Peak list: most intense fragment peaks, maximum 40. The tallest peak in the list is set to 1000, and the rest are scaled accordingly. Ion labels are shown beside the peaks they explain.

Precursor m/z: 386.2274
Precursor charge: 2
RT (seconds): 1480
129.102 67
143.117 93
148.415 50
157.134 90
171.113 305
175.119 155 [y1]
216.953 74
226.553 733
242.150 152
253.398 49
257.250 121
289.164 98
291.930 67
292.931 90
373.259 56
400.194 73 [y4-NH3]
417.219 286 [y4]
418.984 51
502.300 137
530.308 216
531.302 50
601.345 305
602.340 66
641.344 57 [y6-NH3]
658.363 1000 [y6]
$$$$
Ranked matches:
- LLQNGAR: 0.50
- LQLNGAR: 0.30
The order of two neighbouring residues is in doubt.
Precursor neutral mass: 770.440 Da

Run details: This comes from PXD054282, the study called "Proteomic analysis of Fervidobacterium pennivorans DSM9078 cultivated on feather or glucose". Organism: Fervidobacterium pennivorans DSM 9078. Recorded for this sample: strain: DSM 9078; genome: CP003260. Proteins were subjected to digestion with trypsin. Note that the instrument was Orbitrap Exploris 480.